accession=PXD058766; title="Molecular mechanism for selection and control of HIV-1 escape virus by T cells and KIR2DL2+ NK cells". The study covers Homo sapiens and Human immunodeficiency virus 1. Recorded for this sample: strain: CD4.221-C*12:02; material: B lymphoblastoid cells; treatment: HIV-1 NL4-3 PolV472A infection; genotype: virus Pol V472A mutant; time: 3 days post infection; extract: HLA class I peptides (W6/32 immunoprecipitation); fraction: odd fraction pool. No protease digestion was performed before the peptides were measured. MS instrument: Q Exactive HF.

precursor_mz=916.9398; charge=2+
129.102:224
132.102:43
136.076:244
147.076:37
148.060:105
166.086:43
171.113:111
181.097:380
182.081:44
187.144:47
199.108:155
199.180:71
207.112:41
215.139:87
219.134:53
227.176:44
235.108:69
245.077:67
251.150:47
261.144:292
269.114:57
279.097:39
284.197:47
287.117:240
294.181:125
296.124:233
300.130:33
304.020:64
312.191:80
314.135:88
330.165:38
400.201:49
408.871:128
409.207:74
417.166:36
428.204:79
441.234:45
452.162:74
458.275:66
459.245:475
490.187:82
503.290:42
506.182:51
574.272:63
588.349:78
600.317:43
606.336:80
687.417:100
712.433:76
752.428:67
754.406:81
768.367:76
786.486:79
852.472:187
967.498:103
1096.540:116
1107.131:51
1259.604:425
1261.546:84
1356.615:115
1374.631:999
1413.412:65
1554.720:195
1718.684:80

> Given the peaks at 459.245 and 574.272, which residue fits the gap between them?
The step is 115.027; aspartate (D) has residue mass 115.027 and matches it.

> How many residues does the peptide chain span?
15 residues long.

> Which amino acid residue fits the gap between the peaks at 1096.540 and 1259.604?
It works out to 163.064, which fits tyrosine (Y) (residue mass 163.063).

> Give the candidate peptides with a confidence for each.
LIQNHFVDEYDPTIE [near certain, 99%]

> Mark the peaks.
| m/z | ion |
|---|---|
| 136.076 | imm. Y |
| 148.060 | y1 |
| 171.113 | internal PT-CO |
| 181.097 | internal PT-H2O |
| 187.144 | internal TI-CO |
| 199.108 | internal PT |
| 199.180 | a2 |
| 215.139 | internal TI |
| 227.176 | b2 |
| 245.077 | internal DE |
| 261.144 | y2 |
| 279.097 | internal YD |
| 294.181 | internal PTI-H2O |
| 296.124 | internal DPT-H2O |
| 312.191 | internal PTI |
| 314.135 | internal DPT |
| 441.234 | y4-H2O |
| 459.245 | y4 |
| 574.272 | y5 |
| 606.336 | b5 |
| 852.472 | b7 |
| 967.498 | b8 |
| 1096.540 | b9 |
| 1259.604 | b10 |
| 1356.615 | b11-H2O |
| 1374.631 | b11 |
| 1554.720 | b13-H2O |

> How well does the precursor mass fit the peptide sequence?
m/z (calc) = 916.9387; error = +1.2 ppm.

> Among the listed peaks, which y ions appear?
y1, y2, y4 and y5.

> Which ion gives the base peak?
Peak at m/z 1374.631, assigned b11: the first 11 residues (LIQNHFVDEYD), charge 1+.

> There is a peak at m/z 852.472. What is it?
For m/z 852.472, the assignment is b7: the first 7 residues (LIQNHFV), charge 1+.